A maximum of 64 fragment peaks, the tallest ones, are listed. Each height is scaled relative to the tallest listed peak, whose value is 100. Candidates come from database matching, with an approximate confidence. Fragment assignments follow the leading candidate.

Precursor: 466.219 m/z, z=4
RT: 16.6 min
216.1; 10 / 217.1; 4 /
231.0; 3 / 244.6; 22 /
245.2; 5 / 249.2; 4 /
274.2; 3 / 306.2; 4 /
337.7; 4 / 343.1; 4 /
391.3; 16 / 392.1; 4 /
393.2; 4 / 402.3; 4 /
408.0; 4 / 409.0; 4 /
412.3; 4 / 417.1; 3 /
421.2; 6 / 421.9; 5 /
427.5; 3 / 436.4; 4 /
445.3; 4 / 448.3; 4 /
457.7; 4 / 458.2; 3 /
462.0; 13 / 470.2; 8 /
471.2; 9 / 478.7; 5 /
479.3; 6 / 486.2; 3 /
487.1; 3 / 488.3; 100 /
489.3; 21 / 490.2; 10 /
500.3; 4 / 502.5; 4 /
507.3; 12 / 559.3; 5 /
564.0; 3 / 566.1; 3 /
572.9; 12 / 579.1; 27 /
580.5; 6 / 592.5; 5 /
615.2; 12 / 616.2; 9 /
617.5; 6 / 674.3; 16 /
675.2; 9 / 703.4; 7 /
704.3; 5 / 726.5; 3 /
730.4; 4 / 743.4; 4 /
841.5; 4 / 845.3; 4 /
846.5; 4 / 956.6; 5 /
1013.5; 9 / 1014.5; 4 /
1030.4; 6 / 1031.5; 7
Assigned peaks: y3 +SER = 391.3, y4 +P = 488.3, y4²⁺ = 244.6, y6 +SK = 703.4, y8²⁺ +GE = 445.3, y15³⁺ = 579.1, b6 = 743.4, b9 +DDG = 1030.4, b10²⁺ +E = 580.5, y4-H2O = 470.2, y4-NH3 = 471.2, b9-NH3 = 1013.5, a2 = 216.1, b11-H2O²⁺ or b11-NH3²⁺ = 615.2, parent-H2O⁴⁺ = 462.0, y3 M+1 = 392.1, y4 M+1 = 489.3, b9-NH3 M+1 = 1014.5
Best match: KDRVEDDDGESKPSER - 99%
Modifications: none
Calculated monoisotopic mass: 1860.8450 Da
Intensity explained: 55%
Bonds covered: 7 of 15
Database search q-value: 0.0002
Precursor neutral mass: 1860.847 Da
Order not fixed by the main ion series: D2-D6, S11-K12, S14-R16

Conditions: The biological source of the sample is Arabidopsis thaliana. Experimental condition: genotype: DCS6 overexpression (YFP tag); treatment: immunoprecipitation bait DCS6 (YFP tag). The digesting enzyme was trypsin. The measurements used Orbitrap Fusion as the mass spectrometer and HCD for fragmentation. Fragment masses are of low resolution, good to about 0.5 m/z.